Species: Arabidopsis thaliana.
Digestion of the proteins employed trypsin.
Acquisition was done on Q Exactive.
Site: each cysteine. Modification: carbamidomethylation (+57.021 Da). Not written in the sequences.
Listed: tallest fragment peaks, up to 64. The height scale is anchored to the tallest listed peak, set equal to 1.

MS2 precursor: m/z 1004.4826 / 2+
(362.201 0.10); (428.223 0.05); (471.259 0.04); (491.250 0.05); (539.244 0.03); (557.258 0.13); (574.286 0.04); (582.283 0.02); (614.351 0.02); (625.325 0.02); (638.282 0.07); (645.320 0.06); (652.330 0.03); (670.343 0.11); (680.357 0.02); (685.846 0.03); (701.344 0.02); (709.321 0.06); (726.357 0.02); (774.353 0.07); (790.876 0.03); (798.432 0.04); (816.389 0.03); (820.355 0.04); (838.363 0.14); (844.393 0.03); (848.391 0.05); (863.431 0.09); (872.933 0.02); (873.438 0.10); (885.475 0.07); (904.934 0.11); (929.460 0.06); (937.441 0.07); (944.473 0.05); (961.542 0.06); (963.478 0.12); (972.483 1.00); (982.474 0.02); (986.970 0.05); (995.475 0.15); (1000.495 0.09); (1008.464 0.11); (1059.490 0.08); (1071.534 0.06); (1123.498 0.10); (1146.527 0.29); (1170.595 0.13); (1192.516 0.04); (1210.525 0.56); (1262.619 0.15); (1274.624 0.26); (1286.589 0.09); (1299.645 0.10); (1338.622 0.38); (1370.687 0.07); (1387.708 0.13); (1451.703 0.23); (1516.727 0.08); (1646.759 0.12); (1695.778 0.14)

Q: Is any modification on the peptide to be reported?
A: Yes, the peptide is modified: oxidation on M14.

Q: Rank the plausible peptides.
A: AQLDELKSDAVEAM(ox)ESQK
How sure: 99%

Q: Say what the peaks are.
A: 972.483 prec-CH4SO²⁺, 1210.525 y11, 1338.622 y12, 1146.527 y11-CH4SO, 1274.624 y12-CH4SO, 1451.703 y13, 995.475 prec-H2O²⁺, 838.363 y7, 1695.778 y15, 557.258 b5, 1170.595 b11, 1387.708 y13-CH4SO, 1646.759 b15, 1008.464 y9, 904.934 y16²⁺, 670.343 b6, 873.438 y8-CH4SO, 1299.645 b12, 362.201 y3, 1123.498 y10, 1000.495 b9, 1059.490 y10-CH4SO, 937.441 y8, 885.475 b8, 1370.687 b13, 638.282 y5, 645.320 y6-CH4SO, 709.321 y6, 1071.534 b10, 848.391 y15²⁺, 944.473 y9-CH4SO, 491.250 y4, 574.286 y5-CH4SO, 1192.516 y11-H2O, 798.432 b7, 820.355 y7-H2O, 652.330 b6-H2O, 539.244 b5-H2O, 790.876 y14²⁺, 685.846 b13²⁺, 816.389 y15-CH4SO²⁺, 872.933 y16-CH4SO²⁺, 982.474 b9-H2O, 726.357 y13²⁺

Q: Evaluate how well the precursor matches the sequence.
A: The calculated value is m/z 1004.4806, and the resulting error is +2.0 ppm.

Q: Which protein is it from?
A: Probable ATP synthase 24 kDa subunit, mitochondrial (At2g21870, Q9SJ12), residues 201 to 218 (not unique: other genes encoding it, 3).

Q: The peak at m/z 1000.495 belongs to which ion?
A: That's b9 at m/z 1000.495, in other words the first 9 residues (AQLDELKSD), charge 1+.